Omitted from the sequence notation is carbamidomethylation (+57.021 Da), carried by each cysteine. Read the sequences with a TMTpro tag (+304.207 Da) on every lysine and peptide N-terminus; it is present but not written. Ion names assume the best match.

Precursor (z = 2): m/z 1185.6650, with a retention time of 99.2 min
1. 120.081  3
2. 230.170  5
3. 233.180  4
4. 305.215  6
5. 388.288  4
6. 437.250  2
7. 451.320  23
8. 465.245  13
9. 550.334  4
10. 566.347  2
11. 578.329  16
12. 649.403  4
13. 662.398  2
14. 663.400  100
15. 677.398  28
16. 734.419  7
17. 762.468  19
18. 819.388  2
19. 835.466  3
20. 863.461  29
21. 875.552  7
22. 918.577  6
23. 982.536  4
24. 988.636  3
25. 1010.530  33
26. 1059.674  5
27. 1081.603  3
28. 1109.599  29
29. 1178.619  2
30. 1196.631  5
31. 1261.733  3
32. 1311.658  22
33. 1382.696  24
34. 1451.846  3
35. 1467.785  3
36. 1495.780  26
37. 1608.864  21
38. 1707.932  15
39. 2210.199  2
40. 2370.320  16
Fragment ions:
120.08 F immonium
305.22 intact tag
437.25 a1
451.32 y1
465.25 b1
550.33 a2
566.35 y2
578.33 b2
649.40 a3
663.40 y3
677.40 b3
734.42 b4
762.47 y4
835.47 a5
863.46 b5
875.55 y5
982.54 a6
988.64 y6
1010.53 b6
1059.67 y7
1081.60 a7
1109.60 b7
1178.62 b8-H2O
1196.63 b8
1261.73 y9
1311.66 b9
1382.70 b10
1467.79 a11
1495.78 b11
1608.86 b12
1707.93 b13
2370.32 p
Top candidate: CLVGEFVSDALLVPDK
Confidence in the match: 0.99
Modified residues: only the fixed ones | Calculated monoisotopic mass: 2369.3162 Da | Error: -0.3 ppm | Intensity explained: 95% | Bond coverage: 15 of 15 | Protein match: Amyloid-beta precursor protein (App, P08592) | Protein positions: 117-132 | Protein's organism: Rattus norvegicus

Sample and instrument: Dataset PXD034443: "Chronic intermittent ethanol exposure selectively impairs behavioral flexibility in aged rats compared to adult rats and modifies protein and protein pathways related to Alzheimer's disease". The sample was obtained from Rattus norvegicus. The sample: material: hippocampus; time: aged (70 weeks old at start); tmt mix: ethanol gavage and water gavage rats; fraction: 6. Digested with trypsin. Spectrometer: Q Exactive HF.